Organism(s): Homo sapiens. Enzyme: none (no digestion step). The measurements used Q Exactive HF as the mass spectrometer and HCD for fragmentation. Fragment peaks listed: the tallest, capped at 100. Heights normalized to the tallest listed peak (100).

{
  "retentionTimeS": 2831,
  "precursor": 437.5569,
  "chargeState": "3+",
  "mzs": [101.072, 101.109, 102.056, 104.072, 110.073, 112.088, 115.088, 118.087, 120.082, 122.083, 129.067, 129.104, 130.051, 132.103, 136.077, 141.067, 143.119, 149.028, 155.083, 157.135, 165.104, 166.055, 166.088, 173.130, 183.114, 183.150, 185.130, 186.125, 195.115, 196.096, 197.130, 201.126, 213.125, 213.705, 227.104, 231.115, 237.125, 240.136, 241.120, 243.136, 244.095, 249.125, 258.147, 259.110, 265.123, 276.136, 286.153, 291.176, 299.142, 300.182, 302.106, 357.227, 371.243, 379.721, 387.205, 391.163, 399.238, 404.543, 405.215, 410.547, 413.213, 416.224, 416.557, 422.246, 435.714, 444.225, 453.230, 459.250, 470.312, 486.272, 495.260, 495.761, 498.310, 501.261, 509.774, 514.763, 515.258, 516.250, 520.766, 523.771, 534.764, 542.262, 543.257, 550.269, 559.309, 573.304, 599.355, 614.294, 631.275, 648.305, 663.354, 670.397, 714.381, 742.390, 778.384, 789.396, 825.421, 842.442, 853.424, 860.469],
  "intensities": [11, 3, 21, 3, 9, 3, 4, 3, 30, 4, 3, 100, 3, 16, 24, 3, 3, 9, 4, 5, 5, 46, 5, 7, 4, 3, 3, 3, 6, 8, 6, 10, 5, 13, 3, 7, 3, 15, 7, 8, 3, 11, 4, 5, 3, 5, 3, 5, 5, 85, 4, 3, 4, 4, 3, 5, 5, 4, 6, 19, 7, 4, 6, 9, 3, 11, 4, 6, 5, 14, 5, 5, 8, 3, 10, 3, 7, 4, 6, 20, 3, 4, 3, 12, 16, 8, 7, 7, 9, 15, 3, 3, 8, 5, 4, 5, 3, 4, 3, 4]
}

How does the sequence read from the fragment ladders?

The precursor ion (m/z 437.5569, charge 3+) has a neutral mass of 1309.649 Da.

y-ion ladder, read starting at the C-terminus, from H2O plus a proton (19.018):
y1 166.055: +147.037 = M(+15.99)
y2 265.123: +99.068 = V
y4 550.269: +285.146 = a gap that fits E + R, or V + W (order open)
y5 663.354: +113.085 = L/I
y6 778.384: +115.030 = D
The gap from the last y ion to the whole peptide (MH+) is 532.27, which corresponds to a gap (residues unknown)

b ladder, starting at 1.007 for a proton, read from the N-terminus:
b2 258.147: +257.140 = a gap that fits E + K, or R + T (order open)
b3 405.215: +147.068 = F
b5 648.305: +243.090 = a gap that fits D + Q, or E + N, or G + W (order open)

Joining the ladders at b 405.215 and y 778.384: 128.06 = Q

What the steps support is [257.140 Da]FQDL[285.146 Da]VM(ox); they leave the rest open. Any L could be I.

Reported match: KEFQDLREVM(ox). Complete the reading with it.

257.140 Da is KE, whose residues add up to 257.138.
285.146 Da is RE, whose residues add up to 285.144.
The peptide's calculated mass is 1309.634 Da.

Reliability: 0.99
Fragment ions:
101.072 immonium Q
101.109 a1
102.056 immonium E
112.088 immonium R-NH3
120.082 immonium F
166.055 y1
201.126 y2-CH4SO
240.136 b2-H2O
241.120 b2-NH3
258.147 b2
265.123 y2
387.205 b3-H2O
391.163 int(FQD)
399.238 int(LRE)
405.215 b3
416.224 precursor-CH4SO^3
416.557 precursor-CH4SO^3 M+1
459.250 b7^2
486.272 y4-CH4SO
498.310 int(LREV)
514.763 b8-H2O^2
516.250 b4-NH3
523.771 b8^2
550.269 y4
573.304 b9^2
599.355 y5-CH4SO
631.275 b5-NH3
648.305 b5
663.354 y5
714.381 y6-CH4SO
778.384 y6
842.442 y7-CH4SO